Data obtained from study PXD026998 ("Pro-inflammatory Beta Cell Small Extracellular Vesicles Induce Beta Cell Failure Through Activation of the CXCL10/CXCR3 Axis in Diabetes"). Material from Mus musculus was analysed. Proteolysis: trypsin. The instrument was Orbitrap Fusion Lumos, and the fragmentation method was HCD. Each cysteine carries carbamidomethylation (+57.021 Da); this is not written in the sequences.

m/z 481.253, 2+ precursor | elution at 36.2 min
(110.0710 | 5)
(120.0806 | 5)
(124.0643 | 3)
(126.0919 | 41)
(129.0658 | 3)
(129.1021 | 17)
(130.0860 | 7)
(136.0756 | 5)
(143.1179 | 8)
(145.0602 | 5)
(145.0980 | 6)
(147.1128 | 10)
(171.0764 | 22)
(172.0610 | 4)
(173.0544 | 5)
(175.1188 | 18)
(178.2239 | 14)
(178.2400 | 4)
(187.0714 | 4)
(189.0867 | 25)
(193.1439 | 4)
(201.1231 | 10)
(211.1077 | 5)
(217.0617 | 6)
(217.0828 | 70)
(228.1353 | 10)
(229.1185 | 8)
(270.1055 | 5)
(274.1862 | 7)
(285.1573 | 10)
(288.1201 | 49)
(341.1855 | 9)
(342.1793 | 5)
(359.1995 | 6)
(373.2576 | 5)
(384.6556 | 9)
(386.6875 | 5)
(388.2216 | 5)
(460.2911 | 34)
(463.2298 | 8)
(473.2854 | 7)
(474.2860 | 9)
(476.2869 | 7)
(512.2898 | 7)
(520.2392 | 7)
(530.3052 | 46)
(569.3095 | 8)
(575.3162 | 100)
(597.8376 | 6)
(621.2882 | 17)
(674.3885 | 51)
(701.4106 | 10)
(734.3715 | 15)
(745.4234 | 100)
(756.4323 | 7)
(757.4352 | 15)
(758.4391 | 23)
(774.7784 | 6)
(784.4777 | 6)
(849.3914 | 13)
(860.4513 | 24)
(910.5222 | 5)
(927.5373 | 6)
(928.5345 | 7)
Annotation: 175.1188: y1 +R, 274.1862: y2 +V, 373.2576: y3 +V, 460.2911: y4 +S, 575.3162: y5 +D, 674.3885: y6 +V, 745.4234: y7 +A, 860.4513: y8 +D, 217.0828: b2 +TD, 288.1201: b3 +A, 189.0867: a2, 187.0714: int(DA)
Suggested sequence: TDAVDSVVR
How sure: secure
Not ruled out: none
Modifications: none
Formula: C39H68N12O16
Calculated mass: 960.4876 Da
Backbone bonds with an ion: 8 of 8
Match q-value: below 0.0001
Taxon: Mus musculus
Residues the ladder does not order: none